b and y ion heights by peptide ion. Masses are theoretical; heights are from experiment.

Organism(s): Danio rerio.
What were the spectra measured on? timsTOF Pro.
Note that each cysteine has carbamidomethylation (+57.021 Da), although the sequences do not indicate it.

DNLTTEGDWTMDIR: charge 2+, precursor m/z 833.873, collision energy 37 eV
230.077, 89 <b2>
288.203, 19 <y2>
343.161, 70 <b3>
403.230, 51 <y3>
444.209, 91 <b4>
534.270, 100 <y4>
635.318, 36 <y5>
674.299, 40 <b6>
821.397, 17 <y6>
846.348, 19 <b8>
936.424, 57 <y7>
993.446, 21 <y8>
1122.488, 19 <y9>
1223.536, 98 <y10>
1324.584, 38 <y11>

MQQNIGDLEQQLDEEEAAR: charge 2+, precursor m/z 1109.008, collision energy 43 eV
260.106, 66 <b2>
317.193, 66 <y3>
388.165, 38 <b3>
446.236, 79 <y4>
502.208, 51 <b4>
575.278, 21 <y5>
615.292, 26 <b5>
672.313, 53 <b6>
704.321, 53 <y6>
787.340, 70 <b7>
819.348, 100 <y7>
900.424, 51 <b8>
932.432, 55 <y8>
1029.467, 19 <b9>
1060.491, 30 <y9>
1157.526, 19 <b10>
1188.549, 47 <y10>

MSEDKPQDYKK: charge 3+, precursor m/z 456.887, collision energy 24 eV
275.208, 12 <y2>
389.708, 82 <y6++>
438.271, 79 <y3>
453.756, 52 <y7++>
511.269, 58 <y8++>
553.298, 71 <y4>
575.791, 87 <y9++>
611.774, 40 <b10++>
619.307, 100 <y10++>
681.357, 20 <y5>
778.409, 59 <y6>
906.504, 46 <y7>
1021.531, 23 <y8>

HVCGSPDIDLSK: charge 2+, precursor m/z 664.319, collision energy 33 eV
234.145, 100 <y2>
237.135, 89 <b2>
347.229, 49 <y3>
397.165, 44 <b3>
454.187, 9 <b4>
462.256, 33 <y4>
541.219, 79 <b5>
575.340, 9 <y5>
753.298, 61 <b7>
787.420, 9 <y7>
866.383, 37 <b8>
874.452, 21 <y8>
931.473, 24 <y9>
981.409, 71 <b9>
1091.504, 35 <y10>
1094.494, 44 <b10>
1181.526, 47 <b11>
1190.572, 37 <y11>

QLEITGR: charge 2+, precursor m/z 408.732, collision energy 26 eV
232.140, 10 <y2>
242.150, 20 <b2>
333.188, 100 <y3>
371.193, 39 <b3>
446.272, 51 <y4>
575.315, 38 <y5>
585.324, 17 <b5>
688.399, 14 <y6>

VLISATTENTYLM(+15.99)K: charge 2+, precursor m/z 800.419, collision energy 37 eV
213.160, 27 <b2>
294.148, 38 <y2>
326.244, 70 <b3>
407.232, 11 <y3>
413.276, 44 <b4>
484.313, 80 <b5>
570.296, 54 <y4>
585.361, 40 <b6>
671.343, 34 <y5>
686.408, 14 <b7>
785.386, 29 <y6>
914.429, 100 <y7>
929.494, 11 <b9>
1015.477, 30 <y8>
1116.524, 48 <y9>
1187.561, 48 <y10>
1274.593, 52 <y11>
1387.677, 59 <y12>

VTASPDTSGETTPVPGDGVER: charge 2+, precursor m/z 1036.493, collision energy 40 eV
304.162, 100 <y2>
359.193, 86 <b4>
460.251, 39 <y4>
632.300, 65 <y6>
672.320, 18 <b7>
729.353, 82 <y7>
759.352, 53 <b8>
925.474, 84 <y9>
1343.633, 18 <b14>
1616.740, 18 <y16>

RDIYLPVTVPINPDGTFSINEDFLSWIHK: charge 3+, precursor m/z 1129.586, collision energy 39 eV
284.172, 100 <y2>
379.713, 31 <b6++>
397.256, 40 <y3>
479.771, 36 <b8++>
523.277, 41 <y8++>
548.283, 10 <b4>
583.335, 17 <y4>
634.374, 46 <b11++>
661.367, 21 <b5>
670.367, 22 <y5>
691.396, 42 <b12++>
701.362, 9 <y11++>
744.878, 42 <y12++>
797.435, 32 <b14++>
818.412, 40 <y13++>
825.946, 37 <b15++>
857.488, 20 <b7>
876.470, 39 <b16++>
897.446, 33 <y15++>
930.520, 34 <y7>
950.004, 54 <b17++>
958.536, 12 <b8>
993.520, 22 <b18++>
1003.486, 40 <y17++>
1045.547, 17 <y8>
1057.604, 29 <b9>
1165.576, 46 <y20++>
1171.605, 8 <b21++>
1174.589, 10 <y9>
1267.741, 18 <b11>
1288.632, 26 <y10>
1359.195, 17 <b24++>
1363.695, 8 <y24++>
1552.292, 9 <b27++>

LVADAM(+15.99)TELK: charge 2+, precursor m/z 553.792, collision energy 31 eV
260.197, 11 <y2>
389.239, 20 <y3>
399.224, 13 <b4>
470.261, 26 <b5>
490.287, 36 <y4>
617.296, 19 <b6>
637.323, 26 <y5>
708.360, 25 <y6>
823.387, 19 <y7>
847.387, 5 <b8>
894.424, 100 <y8>
993.492, 31 <y9>

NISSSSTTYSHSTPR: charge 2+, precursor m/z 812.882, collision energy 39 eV
228.134, 59 <b2>
272.172, 64 <y2>
315.166, 79 <b3>
373.219, 63 <y3>
402.198, 53 <b4>
460.251, 76 <y4>
576.262, 16 <b6>
597.310, 100 <y5>
677.310, 27 <b7>
684.342, 50 <y6>
778.358, 16 <b8>
847.406, 14 <y7>
948.453, 33 <y8>
1049.501, 59 <y9>
1136.533, 13 <y10>
1223.565, 17 <y11>
1310.597, 56 <y12>
1353.592, 40 <b13>
1397.629, 13 <y13>

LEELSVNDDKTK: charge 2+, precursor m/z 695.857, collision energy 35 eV
243.134, 37 <b2>
248.160, 5 <y2>
372.177, 100 <b3>
376.255, 23 <y3>
485.261, 14 <b4>
491.282, 11 <y4>
572.293, 1 <b5>
606.309, 10 <y5>
671.361, 8 <b6>
720.352, 20 <y6>
785.404, 6 <b7>
819.421, 13 <y7>
900.431, 6 <b8>
906.453, 9 <y8>
1015.458, 3 <b9>
1019.537, 4 <y9>
1143.553, 4 <b10>
1148.579, 7 <y10>
1244.600, 2 <b11>
1277.622, 1 <y11>